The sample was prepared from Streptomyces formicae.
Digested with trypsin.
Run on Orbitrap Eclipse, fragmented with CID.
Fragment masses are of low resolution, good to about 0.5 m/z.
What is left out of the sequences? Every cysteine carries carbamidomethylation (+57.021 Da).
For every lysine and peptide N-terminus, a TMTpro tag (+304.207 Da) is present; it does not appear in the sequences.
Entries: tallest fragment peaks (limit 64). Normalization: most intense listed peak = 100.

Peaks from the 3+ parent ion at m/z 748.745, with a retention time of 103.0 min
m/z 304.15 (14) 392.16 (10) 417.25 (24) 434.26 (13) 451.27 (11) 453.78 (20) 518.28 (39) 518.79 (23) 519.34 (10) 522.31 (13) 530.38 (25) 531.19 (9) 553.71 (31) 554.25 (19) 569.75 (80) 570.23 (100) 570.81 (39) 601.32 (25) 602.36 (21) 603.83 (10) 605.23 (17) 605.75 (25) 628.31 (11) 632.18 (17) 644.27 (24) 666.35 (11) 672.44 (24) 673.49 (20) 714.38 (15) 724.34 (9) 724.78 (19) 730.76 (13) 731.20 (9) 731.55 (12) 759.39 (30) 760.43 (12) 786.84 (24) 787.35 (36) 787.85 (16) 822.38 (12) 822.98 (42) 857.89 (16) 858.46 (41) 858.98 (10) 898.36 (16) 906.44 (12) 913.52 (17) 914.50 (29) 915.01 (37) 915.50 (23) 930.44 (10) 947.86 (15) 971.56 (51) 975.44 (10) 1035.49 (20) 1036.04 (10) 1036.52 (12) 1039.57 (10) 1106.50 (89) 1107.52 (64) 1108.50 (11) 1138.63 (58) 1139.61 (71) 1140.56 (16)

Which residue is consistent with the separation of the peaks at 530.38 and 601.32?
That is a gap of 70.94, so it matches alanine (A) (residue mass 71.04).

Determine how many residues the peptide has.
18 residues in total.

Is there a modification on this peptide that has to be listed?
No.

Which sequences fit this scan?
EPIDFEAPGAQLAALLER
Assignment confidence: confident

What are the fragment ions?
570.23 (y11++); 1106.50 (b7); 1107.52 (b7 iso1); 1138.63 (y11); 518.28 (b6++); 787.35 (b12++); 759.39 (b4); 914.50 (b15++); 601.32 (y5); 530.38 (y4); 672.44 (y6); 417.25 (y3); 644.27 (b3); 605.23 (y12++); 913.52 (y8); 857.89 (b14++ or y16++); 304.15 (y2); 434.26 (b1); 760.43 (b4 iso1); 906.44 (b5); 822.38 (b13++); 666.35 (b10++); 1036.04 (b17++)